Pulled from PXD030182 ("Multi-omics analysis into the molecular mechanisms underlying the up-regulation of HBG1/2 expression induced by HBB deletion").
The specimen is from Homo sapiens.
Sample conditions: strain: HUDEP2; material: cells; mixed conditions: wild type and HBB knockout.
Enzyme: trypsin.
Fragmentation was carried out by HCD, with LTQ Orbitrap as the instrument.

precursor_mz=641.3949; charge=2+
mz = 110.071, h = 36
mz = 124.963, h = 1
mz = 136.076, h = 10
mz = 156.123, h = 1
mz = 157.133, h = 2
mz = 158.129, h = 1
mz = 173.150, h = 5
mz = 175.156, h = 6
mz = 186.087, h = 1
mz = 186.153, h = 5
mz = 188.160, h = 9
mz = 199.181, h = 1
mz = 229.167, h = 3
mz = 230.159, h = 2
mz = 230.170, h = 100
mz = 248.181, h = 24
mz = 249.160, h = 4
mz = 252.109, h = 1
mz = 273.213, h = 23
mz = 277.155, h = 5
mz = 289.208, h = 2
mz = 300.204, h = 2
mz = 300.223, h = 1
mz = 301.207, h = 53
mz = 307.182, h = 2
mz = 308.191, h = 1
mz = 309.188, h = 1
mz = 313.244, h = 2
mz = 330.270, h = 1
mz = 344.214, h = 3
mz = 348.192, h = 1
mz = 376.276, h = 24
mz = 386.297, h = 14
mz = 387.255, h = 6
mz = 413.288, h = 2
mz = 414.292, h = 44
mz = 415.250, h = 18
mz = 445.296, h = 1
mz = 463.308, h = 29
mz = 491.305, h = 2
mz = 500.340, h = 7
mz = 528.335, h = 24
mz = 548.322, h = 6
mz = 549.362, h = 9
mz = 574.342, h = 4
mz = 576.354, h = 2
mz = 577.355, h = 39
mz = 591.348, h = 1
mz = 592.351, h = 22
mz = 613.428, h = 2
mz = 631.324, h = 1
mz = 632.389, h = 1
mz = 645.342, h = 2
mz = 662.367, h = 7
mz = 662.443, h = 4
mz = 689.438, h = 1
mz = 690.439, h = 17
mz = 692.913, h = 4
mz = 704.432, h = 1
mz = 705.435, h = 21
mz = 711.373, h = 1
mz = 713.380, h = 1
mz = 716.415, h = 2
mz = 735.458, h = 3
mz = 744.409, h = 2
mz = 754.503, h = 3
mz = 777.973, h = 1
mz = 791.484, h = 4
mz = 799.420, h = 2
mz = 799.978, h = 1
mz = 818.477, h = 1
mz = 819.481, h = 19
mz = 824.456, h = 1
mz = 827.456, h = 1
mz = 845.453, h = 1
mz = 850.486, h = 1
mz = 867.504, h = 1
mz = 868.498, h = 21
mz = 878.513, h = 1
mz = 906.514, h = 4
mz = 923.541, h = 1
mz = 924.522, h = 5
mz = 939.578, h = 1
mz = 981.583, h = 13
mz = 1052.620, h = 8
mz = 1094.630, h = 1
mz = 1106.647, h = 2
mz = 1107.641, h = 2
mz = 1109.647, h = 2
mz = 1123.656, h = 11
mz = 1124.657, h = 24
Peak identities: 376.276: y1, 463.308: y2, 592.351: y3, 705.435: y4, 868.498: y5, 981.583: y6, 301.207: b1, 414.292: b2, 577.355: b3, 690.439: b4, 819.481: b5, 906.514: b6, 445.296: y2-H2O, 574.342: y3-H2O, 344.214: y4-H2O++, 850.486: y5-H2O, 273.213: a1, 386.297: a2, 549.362: a3, 662.443: a4, 791.484: a5, 878.513: a6, 632.389: parent-H2O++, 249.160: int LY-CO, 277.155: int LY, 136.076: Imm-Y, 230.170: cleaved tag
Call: (tmt)-ALYLESK(tmt) - strong; else (tmt)-AIYLESK(tmt) - very weak
Modified residues: a TMT 6/10/11-plex tag on the N-terminus and a TMT 6/10/11-plex tag on K7 | Molecular formula: C54[13C]8H102N10[15N]2O16 | Monoisotopic mass: 1280.7746 Da | Share of listed intensity explained: 64% | Precursor neutral mass: 1280.775 Da